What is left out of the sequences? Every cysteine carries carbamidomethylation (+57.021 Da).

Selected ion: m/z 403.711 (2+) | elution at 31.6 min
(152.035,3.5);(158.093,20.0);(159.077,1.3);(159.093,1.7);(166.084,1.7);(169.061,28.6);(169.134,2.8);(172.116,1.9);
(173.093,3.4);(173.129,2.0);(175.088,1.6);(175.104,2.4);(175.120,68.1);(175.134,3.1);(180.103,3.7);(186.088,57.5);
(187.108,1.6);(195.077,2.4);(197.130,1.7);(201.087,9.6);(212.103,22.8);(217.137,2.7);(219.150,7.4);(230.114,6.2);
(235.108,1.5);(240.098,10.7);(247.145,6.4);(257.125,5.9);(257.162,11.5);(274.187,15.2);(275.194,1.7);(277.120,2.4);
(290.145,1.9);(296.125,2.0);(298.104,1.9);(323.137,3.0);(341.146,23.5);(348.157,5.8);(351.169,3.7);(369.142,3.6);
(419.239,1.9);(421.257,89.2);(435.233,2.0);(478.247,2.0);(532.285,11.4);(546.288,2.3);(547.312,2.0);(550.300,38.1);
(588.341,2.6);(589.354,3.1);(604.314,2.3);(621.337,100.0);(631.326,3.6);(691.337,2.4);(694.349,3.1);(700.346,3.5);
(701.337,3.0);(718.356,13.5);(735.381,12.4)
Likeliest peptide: ANAEFVR
Match probability: 0.99
Modifications: none
Formula: C35H55N11O11
Monoisotopic mass: 805.4083 Da
Explained intensity: 80%
Cleavages seen: 6 of 6
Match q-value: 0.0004
From protein: Acetyl-coa carboxylase (ACC, B5YMF5)
Precursor neutral mass: 805.407 Da
Residues whose order the peaks leave open: none
Fragment assignments: 158.09 -> a2 | 169.06 -> b2-17 | 173.09 -> internal AE-28 | 175.12 -> y1 | 186.09 -> b2 | 201.09 -> internal AE | 219.15 -> internal FV-28 | 240.10 -> b3-17 | 247.15 -> internal FV | 257.13 -> b3 | 257.16 -> y2-17 | 274.19 -> y2 | 277.12 -> internal EF | 348.16 -> internal AEF | 369.14 -> b4-17 | 421.26 -> y3 | 532.29 -> y4-18 | 550.30 -> y4 | 604.31 -> y5-17 | 621.34 -> y5 | 718.36 -> y6-17 | 735.38 -> y6

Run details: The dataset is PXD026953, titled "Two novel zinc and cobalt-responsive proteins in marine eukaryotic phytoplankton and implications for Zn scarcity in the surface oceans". Recorded for this sample: organism: Thalassiosira pseudonana; strain: CCMP1335; material: whole cells; treatment: cobalt added (no zinc); time: log phase; medium: EDTA-buffered trace metal seawater medium. The protein sample was treated with trypsin for digestion. Source instrument: Q Exactive.